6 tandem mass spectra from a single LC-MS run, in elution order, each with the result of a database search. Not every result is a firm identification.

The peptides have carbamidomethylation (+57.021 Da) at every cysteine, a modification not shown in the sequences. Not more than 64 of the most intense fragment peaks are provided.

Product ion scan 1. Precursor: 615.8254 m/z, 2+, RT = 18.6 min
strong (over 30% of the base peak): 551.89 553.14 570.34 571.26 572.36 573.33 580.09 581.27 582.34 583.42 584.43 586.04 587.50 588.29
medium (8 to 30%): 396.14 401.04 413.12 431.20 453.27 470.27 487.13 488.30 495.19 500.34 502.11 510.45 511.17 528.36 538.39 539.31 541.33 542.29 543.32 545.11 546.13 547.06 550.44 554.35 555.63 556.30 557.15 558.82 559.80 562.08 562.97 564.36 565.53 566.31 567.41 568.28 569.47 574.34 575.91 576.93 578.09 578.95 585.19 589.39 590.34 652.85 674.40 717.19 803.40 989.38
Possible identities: no peptide assigned

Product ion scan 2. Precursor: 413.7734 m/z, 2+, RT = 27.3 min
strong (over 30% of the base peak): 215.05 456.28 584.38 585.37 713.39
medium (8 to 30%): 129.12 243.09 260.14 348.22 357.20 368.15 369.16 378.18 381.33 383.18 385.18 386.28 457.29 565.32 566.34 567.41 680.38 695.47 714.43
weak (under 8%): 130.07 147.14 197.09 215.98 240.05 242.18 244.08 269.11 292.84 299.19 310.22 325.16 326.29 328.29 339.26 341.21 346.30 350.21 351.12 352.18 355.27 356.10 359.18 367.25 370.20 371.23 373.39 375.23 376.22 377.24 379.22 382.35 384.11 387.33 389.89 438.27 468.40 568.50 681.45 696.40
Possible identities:
1. IEKPVLK	90%
Modifications: none | Calculated monoisotopic mass: 825.5324 Da | Error: -0.2 ppm | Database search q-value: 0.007 | Order not fixed by the main ion series: none
Fragment matches:
  584.38 y5
  456.28 y4
  713.39 y6
  585.37 y5 iso1
  215.05 a2
  243.09 b2
  348.22 y6-18^2+
  680.38 b6
  566.34 y5-18
  357.20 y6^2+
  714.43 y6 iso1
  457.29 y4 iso1
  129.12 y1-18
  260.14 y2
  695.47 y6-18
  681.45 b6 iso1
  242.18 y2-18
  147.14 y1
  371.23 b3
  359.18 y3
  341.21 y3-18

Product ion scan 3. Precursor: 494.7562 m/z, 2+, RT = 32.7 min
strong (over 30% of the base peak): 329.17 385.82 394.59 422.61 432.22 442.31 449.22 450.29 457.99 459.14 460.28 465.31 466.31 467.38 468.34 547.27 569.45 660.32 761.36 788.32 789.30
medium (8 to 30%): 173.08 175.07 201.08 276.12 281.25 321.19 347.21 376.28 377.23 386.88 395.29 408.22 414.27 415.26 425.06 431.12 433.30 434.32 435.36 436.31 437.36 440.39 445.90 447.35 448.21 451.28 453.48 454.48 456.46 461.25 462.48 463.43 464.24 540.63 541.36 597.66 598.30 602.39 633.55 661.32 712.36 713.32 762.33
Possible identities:
1. SIQLDQER	90%
Modifications: none | Calculated monoisotopic mass: 987.4985 Da | Error: -0.7 ppm | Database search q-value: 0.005 | Order not fixed by the main ion series: S1-I2, Q6-E7
Fragment matches:
  788.32 y6
  660.32 y5
  547.27 y4
  442.31 b4
  789.30 y6 iso1
  329.17 b3
  432.22 y3
  173.08 a2
  661.32 y5 iso1
  201.08 b2
  414.27 a4 or y3-18
  175.07 y1

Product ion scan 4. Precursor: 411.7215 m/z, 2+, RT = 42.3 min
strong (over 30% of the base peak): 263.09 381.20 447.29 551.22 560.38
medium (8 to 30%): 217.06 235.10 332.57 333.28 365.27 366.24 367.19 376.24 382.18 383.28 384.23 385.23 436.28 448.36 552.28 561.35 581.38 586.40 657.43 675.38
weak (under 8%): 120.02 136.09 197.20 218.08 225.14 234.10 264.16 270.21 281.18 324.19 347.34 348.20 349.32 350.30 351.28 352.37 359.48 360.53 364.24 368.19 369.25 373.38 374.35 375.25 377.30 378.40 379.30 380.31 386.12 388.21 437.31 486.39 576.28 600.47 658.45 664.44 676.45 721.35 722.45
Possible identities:
1. FDLGGVSK	90%
Modifications: none | Calculated monoisotopic mass: 821.4283 Da | Error: +0.2 ppm | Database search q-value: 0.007 | Order not fixed by the main ion series: S7-K8
Fragment matches:
  560.38 y6
  447.29 y5
  263.09 b2
  235.10 a2
  561.35 y6 iso1
  217.06 y2-17
  675.38 y7
  376.24 b3
  657.43 y7-18
  333.28 y3
  448.36 y5 iso1
  348.20 a3
  234.10 y2
  377.30 b3 iso1

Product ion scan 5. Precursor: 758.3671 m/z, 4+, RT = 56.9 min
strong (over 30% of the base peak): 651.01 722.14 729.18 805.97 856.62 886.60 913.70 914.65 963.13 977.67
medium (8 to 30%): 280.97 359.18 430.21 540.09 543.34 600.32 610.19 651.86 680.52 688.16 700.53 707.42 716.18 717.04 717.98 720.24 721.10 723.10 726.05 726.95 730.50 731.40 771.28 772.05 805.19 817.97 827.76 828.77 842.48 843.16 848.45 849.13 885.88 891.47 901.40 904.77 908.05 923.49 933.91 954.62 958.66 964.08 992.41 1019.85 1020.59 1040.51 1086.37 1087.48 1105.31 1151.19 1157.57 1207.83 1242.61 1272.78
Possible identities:
1. VGGCLEDTCLVNGIVLDKDFSHPQMPK isolated at M+1	90%
Modifications: only the fixed ones | Calculated monoisotopic mass: 3028.4456 Da | Order not fixed by the main ion series: G3-C4, L5-E6, D7-C9, L16-K18, D19-H22, P23-K27
Fragment matches:
  913.70 y16^2+
  963.13 y17^2+
  856.62 y15^2+
  886.60 y23^3+
  722.14 y12^2+
  977.67 y26^3+
  600.32 y5
  958.66 y25^3+
  1019.85 y18^2+
  1086.37 y9
  688.16 b13^2+
  1105.31 b10
  1207.83 y21^2+
  771.28 y13^2+
  992.41 b9

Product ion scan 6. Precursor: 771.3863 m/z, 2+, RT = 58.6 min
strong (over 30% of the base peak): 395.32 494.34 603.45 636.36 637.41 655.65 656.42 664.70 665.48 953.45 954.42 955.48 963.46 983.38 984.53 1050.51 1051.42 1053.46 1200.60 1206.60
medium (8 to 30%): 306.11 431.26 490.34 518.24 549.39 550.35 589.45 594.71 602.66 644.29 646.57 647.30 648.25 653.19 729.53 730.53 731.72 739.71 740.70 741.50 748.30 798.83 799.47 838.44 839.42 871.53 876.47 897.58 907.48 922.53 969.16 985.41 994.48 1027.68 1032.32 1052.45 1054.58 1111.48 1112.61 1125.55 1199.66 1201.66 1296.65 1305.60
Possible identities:
1. FVALQGCYDLLDK	65%
Fragment matches:
  983.38 y8
  603.45 y5
  1111.48 y9
  922.53 b8-17
  431.26 b4
  748.30 y6-18 or a7

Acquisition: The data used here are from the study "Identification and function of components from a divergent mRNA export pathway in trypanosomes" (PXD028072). Source organism: Trypanosoma cruzi Dm28c. Recorded for this sample: strain: Dm28c; genotype: wild type. The protease here was trypsin. Instrument: LTQ Orbitrap XL ETD. MS2 resolution: low (0.5 m/z tolerance).